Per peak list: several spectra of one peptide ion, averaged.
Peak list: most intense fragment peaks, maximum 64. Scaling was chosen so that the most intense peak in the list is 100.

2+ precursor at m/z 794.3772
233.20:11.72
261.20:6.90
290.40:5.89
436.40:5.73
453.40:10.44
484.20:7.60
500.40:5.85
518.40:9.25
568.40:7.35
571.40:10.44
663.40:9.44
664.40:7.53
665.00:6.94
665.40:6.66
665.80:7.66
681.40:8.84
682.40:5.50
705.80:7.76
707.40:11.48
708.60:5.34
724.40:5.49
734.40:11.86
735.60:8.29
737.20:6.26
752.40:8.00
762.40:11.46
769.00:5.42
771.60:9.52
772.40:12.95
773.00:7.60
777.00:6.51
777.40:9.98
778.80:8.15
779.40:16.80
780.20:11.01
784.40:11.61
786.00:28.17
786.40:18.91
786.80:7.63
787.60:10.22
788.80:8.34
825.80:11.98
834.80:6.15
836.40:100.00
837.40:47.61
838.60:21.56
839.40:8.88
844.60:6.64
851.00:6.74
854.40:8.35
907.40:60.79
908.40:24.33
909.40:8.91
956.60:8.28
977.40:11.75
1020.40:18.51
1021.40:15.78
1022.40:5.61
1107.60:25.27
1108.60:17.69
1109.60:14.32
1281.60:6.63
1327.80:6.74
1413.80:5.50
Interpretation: LFGYSLAGNM[Oxidation]DLDR
Chance of being right: 99%
Lower-ranked matches: none
Chemical formula: C69H106N18O23S
Matched intensity: 50%
Residues whose order the peaks leave open: L1-F2, G3-Y4, N9-M10, D11-D13
Peak assignments: 233.20 a(2) | 261.20 b(2) | 500.40 y(4)-H2O | 518.40 y(4) | 568.40 b(5) | 663.40 b(6)-H2O | 681.40 b(6) | 724.40 a(7) | 734.40 b(7)-H2O | 752.40 b(7) | 762.40 y(6)-NH3 | 779.40 y(6) | 836.40 y(7) | 837.40 y(7)+i | 907.40 y(8) | 908.40 y(8)+i | 1020.40 y(9) | 1107.60 y(10) | 1108.60 y(10)+i | 1281.60 b(12)-NH3 | 1413.80 b(13)

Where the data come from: Material from Danio rerio was analysed. Tandem mass spectra were obtained by CID. Fragment masses are of low resolution, good to about 0.5 m/z.